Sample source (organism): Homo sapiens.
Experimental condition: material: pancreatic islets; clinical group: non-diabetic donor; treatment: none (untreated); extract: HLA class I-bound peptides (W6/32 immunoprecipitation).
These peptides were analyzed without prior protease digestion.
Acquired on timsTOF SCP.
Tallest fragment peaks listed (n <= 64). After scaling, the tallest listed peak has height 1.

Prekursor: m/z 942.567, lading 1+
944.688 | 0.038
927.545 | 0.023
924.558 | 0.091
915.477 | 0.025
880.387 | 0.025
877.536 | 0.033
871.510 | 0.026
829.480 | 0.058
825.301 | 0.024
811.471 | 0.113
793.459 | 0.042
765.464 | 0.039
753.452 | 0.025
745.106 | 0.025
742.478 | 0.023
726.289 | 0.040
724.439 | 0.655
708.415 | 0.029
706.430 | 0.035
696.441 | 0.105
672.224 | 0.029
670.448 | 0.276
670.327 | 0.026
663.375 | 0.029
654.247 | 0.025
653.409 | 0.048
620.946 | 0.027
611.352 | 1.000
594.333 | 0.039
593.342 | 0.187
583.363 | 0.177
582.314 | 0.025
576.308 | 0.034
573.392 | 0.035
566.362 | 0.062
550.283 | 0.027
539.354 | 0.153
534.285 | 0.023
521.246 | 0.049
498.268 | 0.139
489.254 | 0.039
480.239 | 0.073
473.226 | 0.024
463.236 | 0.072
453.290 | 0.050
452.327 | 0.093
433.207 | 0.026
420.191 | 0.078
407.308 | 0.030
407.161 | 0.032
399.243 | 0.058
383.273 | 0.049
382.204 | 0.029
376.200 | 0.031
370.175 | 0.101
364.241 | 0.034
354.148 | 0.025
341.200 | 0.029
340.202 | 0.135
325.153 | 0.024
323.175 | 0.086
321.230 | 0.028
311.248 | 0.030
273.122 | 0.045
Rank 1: ASNPKILSL, 0.99
Theoretical neutral mass: 941.5546 Da
Intensity explained: 70%
Bonds covered: 7 of 8
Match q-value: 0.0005
Protein match: Pyridoxal phosphate homeostasis protein (PLPBP, O94903)
Residues: 77-85
Protein's organism: Homo sapiens
Peaks accounted for:
944.688 | 0.038 = ?
927.545 | 0.023 = ?
924.558 | 0.091 = prec-H2O
915.477 | 0.025 = ?
880.387 | 0.025 = ?
877.536 | 0.033 = ?
871.510 | 0.026 = y8
829.480 | 0.058 = ?
825.301 | 0.024 = ?
811.471 | 0.113 = b8
793.459 | 0.042 = b8-H2O
765.464 | 0.039 = ?
753.452 | 0.025 = ?
745.106 | 0.025 = ?
742.478 | 0.023 = ?
726.289 | 0.040 = ?
724.439 | 0.655 = b7
708.415 | 0.029 = ?
706.430 | 0.035 = b7-H2O
696.441 | 0.105 = a7
672.224 | 0.029 = ?
670.448 | 0.276 = y6
670.327 | 0.026 = ?
663.375 | 0.029 = ?
654.247 | 0.025 = ?
653.409 | 0.048 = y6-NH3
620.946 | 0.027 = ?
611.352 | 1.000 = b6
594.333 | 0.039 = b6-NH3
593.342 | 0.187 = b6-H2O
583.363 | 0.177 = a6
582.314 | 0.025 = ?
576.308 | 0.034 = ?
573.392 | 0.035 = y5
566.362 | 0.062 = ?
550.283 | 0.027 = ?
539.354 | 0.153 = internal PKILS
534.285 | 0.023 = ?
521.246 | 0.049 = ?
498.268 | 0.139 = b5
489.254 | 0.039 = ?
480.239 | 0.073 = ?
473.226 | 0.024 = ?
463.236 | 0.072 = ?
453.290 | 0.050 = internal NPKI
452.327 | 0.093 = internal PKIL
433.207 | 0.026 = ?
420.191 | 0.078 = ?
407.308 | 0.030 = ?
407.161 | 0.032 = ?
399.243 | 0.058 = ?
383.273 | 0.049 = ?
382.204 | 0.029 = ?
376.200 | 0.031 = ?
370.175 | 0.101 = b4
364.241 | 0.034 = ?
354.148 | 0.025 = ?
341.200 | 0.029 = internal NPK isotope
340.202 | 0.135 = internal NPK
325.153 | 0.024 = ?
323.175 | 0.086 = ?
321.230 | 0.028 = ?
311.248 | 0.030 = ?
273.122 | 0.045 = b3